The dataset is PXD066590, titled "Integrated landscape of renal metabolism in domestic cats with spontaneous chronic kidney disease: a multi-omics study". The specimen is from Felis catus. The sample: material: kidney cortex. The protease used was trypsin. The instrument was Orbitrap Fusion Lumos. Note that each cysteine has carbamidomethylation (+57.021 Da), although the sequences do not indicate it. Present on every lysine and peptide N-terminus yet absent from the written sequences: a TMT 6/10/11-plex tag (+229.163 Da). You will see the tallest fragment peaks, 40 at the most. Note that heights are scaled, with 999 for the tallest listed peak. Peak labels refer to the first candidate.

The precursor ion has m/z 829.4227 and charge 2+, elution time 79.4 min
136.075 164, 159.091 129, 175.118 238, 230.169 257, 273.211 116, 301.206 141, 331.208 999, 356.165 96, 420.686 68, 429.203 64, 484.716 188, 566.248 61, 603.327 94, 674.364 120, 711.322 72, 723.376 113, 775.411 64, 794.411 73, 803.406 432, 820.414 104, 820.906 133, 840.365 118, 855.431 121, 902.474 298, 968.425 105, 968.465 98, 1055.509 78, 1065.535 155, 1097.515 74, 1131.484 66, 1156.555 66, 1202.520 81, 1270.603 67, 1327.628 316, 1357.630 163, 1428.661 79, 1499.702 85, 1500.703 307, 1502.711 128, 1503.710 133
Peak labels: 175.118 y(1) +R, 331.208 y(3) +GV, 855.431 y(7), 1055.509 y(9) +AE, 1156.555 y(10) +T, 1270.603 y(11) +N, 1357.630 y(12) +S, 301.206 b(1) +A, 603.327 b(4) +SNT, 674.364 b(5) +A, 803.406 b(6) +E, 902.474 b(7) +V, 1065.535 b(8) +Y, 1327.628 b(10) +FD, 429.203 y(4)-NH3, 273.211 a(1), 775.411 a(6), 820.414 precursor-H2O^2, 820.906 precursor-NH3^2, 136.075 immonium Y, 230.169 tag ion
Possible sequences:
- ASNTAEVYFDGVR, secure, 99%
PTMs: only the fixed ones
Calculated mass: 1656.8310 Da
Error: -0.1 ppm
Backbone bonds with an ion: 10 of 12